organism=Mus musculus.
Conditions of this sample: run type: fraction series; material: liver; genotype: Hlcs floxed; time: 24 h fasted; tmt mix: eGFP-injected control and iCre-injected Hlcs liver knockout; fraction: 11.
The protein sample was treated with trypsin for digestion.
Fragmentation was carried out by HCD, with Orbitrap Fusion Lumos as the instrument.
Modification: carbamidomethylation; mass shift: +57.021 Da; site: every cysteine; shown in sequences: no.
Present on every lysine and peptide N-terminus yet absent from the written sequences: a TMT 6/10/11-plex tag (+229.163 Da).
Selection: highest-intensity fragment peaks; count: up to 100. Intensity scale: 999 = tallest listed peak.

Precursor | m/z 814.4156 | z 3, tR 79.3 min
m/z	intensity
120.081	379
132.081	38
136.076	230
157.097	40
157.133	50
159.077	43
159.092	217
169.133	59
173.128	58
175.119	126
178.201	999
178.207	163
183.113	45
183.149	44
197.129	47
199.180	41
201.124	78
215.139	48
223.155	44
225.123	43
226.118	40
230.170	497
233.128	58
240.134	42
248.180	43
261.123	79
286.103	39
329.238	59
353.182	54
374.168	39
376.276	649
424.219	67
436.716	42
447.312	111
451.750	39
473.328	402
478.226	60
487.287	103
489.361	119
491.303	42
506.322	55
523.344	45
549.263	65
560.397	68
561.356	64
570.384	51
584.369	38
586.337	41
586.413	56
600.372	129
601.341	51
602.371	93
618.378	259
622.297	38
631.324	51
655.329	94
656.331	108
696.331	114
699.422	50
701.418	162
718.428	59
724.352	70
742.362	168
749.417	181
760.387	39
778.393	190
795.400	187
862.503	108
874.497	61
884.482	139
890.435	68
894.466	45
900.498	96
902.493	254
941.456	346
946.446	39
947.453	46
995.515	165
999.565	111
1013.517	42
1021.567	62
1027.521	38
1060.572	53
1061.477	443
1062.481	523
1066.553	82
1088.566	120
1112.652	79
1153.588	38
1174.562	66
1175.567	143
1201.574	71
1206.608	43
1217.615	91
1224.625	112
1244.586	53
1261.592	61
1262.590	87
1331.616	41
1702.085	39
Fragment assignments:
* 175.119 = y1 +R
* 478.226 = y4 +STD
* 549.263 = y5 +A
* 696.331 = y6 +F
* 795.400 = y7 +V
* 894.466 = y8 +V
* 995.515 = y9 +T
* 1066.553 = y10 +A
* 1153.588 = y11 +S
* 1224.625 = y12 +A
* 487.287 = b2 +AW
* 600.372 = b3 +I
* 701.418 = b4 +T
* 902.493 = b6 +NS
* 1088.566 = b7 +W
* 1217.615 = b8 +E
* 374.168 = y3-NH3
* 1206.608 = y12-H2O
* 884.482 = b6-H2O
* 874.497 = a6
* 1060.572 = a7
* 120.081 = imm F
* 159.092 = imm W
* 230.170 = tag ion
Proposed peptide: AWITNSWEASATVVFASTDR 99%
Molecular formula: C107[13C]4H166N27[15N]O34 | Precursor mass error: +1.0 ppm | Source protein: Short-chain specific acyl-CoA dehydrogenase, mitochondrial (Acads, Q07417) | Position in protein: 184-203 | Taxon: Mus musculus
Probably mixed in: YFDSFGDLSSASAIMGNAK, 3+, precursor 813.75. Ions: y1 376.276, y2 447.312, y3 561.356, y4 618.378, b3 655.329, b4 742.362, y5 749.417, y6 862.503, b6 946.446, b7 1061.477, b8 1174.562, b9 1261.592